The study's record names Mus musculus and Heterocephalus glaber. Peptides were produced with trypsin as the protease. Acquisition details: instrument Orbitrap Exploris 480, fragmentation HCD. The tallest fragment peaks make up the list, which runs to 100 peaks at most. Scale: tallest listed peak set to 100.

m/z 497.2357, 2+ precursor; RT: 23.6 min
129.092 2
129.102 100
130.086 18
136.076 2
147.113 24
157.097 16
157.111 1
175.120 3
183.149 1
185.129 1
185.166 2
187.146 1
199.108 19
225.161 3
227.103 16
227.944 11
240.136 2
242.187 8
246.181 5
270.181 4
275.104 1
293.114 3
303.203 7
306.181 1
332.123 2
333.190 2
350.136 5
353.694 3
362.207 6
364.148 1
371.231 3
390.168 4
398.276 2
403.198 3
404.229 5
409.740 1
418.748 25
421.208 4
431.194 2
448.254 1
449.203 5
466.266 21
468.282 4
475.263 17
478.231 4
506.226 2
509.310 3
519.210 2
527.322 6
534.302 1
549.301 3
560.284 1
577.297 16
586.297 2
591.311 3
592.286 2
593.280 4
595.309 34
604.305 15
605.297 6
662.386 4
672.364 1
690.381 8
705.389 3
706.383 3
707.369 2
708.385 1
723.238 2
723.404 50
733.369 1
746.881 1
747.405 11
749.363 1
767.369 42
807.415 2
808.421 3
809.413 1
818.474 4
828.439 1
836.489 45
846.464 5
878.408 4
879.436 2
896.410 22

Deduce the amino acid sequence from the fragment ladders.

With m/z 497.2357 and charge 2+, the precursor has a neutral mass of 992.457 Da.

Here is the y series, read from the C-terminus and starting from water plus a proton (19.018):
y1 175.120: +156.102 = R
y3 333.190: +158.070 = a gap (could be A + S, or G + T, in either order)
y4 404.229: +71.039 = A
y5 475.263: +71.034 = A
y6 604.305: +129.042 = E
y7 767.369: +163.064 = Y
y8 896.410: +129.041 = E
Subtract the last y ion from the whole peptide (MH+): 97.05 = P

The b series is read from the N-terminus and starts from a proton (1.007):
b2 227.103: +226.096 = a gap (could be E + P, in either order)
b3 390.168: +163.065 = Y
b4 519.210: +129.042 = E

The steps fix PEYEAA<158.070>R, where a mass stands for residues that they leave open.

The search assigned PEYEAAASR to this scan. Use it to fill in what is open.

Gap 158.070 -> AS (158.069)
Peptide mass: 992.456 Da (calculated).

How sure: almost certain, 99%
Ions assigned: y1 175.120 | y3 333.190 | y4 404.229 | y5 475.263 | y6 604.305 | y7 767.369 | y8 896.410 | b2 227.103 | b3 390.168 | b4 519.210 | y6-H2O 586.297 | y7-H2O 749.363 | y8-H2O 878.408 | a2 199.108 | imm(Y) 136.076